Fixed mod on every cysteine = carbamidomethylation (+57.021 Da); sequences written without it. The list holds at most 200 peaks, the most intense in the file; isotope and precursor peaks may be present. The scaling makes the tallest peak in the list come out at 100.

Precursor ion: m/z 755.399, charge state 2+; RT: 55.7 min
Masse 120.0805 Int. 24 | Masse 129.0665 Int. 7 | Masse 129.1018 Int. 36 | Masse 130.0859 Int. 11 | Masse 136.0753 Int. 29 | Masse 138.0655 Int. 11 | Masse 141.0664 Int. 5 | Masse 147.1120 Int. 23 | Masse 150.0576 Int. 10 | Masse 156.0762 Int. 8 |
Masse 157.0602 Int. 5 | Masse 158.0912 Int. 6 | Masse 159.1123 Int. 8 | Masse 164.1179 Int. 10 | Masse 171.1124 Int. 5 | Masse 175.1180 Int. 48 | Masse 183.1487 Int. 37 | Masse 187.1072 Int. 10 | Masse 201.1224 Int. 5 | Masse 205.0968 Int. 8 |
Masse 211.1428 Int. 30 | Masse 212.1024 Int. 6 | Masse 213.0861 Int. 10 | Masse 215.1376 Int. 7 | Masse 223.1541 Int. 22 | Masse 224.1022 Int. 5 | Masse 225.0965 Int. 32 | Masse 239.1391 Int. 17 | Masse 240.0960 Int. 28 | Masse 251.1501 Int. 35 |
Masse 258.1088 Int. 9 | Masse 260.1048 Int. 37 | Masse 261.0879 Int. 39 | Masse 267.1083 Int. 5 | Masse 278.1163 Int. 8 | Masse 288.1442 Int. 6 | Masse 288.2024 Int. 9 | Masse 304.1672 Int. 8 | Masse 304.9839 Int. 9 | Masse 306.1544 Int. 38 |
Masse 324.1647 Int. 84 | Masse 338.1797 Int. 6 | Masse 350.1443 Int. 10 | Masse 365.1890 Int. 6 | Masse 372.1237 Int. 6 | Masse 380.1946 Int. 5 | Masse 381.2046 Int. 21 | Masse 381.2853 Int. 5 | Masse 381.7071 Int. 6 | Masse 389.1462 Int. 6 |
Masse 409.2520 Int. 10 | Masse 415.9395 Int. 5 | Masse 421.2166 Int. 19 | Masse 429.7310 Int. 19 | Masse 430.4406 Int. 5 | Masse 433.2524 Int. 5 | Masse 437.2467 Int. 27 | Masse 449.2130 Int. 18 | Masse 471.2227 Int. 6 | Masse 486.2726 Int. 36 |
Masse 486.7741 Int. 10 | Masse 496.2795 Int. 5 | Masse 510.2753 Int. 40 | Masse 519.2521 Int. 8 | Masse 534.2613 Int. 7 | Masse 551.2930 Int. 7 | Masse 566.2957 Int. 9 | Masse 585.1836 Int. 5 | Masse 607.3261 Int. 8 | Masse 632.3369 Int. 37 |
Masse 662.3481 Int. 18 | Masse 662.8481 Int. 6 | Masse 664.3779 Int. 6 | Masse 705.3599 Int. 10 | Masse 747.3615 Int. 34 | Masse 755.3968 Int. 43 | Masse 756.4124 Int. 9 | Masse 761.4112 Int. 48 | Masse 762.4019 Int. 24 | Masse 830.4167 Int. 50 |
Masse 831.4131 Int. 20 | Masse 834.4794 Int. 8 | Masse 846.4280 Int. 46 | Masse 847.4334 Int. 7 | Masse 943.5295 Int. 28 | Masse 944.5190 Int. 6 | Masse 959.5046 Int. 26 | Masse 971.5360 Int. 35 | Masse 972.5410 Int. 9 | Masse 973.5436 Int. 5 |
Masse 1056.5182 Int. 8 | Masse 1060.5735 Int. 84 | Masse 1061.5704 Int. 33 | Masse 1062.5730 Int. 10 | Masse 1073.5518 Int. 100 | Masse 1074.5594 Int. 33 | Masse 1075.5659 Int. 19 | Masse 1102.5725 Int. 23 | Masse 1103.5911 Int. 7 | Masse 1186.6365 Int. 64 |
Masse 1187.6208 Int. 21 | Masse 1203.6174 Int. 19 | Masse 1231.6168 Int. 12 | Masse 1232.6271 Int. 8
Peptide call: VSHLNLVDLAGSER - 0.99
Mods: none
Chemical formula: C64H108N20O22
Calculated monoisotopic mass: 1508.7947 Da
Matched intensity: 37%
Bond coverage: 9 of 13
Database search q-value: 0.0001
From protein: Centromere-associated protein E (Cenpe, Q6RT24)
Location: 228-241
Taxon: Mus musculus
Observed mass: 1508.783 Da
Order taken from the database: V1-S2, A10-E13
Marked peaks:
mz,ion
158.09,y1-NH3+
159.11,a2+
175.12,y1+
187.11,b2+
306.15,b3-H2O+
324.16,b3+
338.18,internal SHL
365.19,internal HLN
409.25,a4+
437.25,b4+
496.28,b9++
519.25,y5+
534.26,b5-NH3+
551.29,b5+
632.34,y6+
662.35,y12++
662.85,y12++ 13C
664.38,b6+
747.36,y7+
755.40,precursor++
846.43,y8+
847.43,y8+ 13C
959.50,y9+
1056.52,y10-NH3+
1073.55,y10+
1074.56,y10+ 13C
1075.57,y10+ 13C2
1102.57,b11-NH3+
1186.64,y11+

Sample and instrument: This one is from Mus musculus. Experimental condition: material: male germ cells; fraction: fraction 2. The proteins underwent trypsin digestion. Spectra were recorded on Q Exactive HF using HCD fragmentation.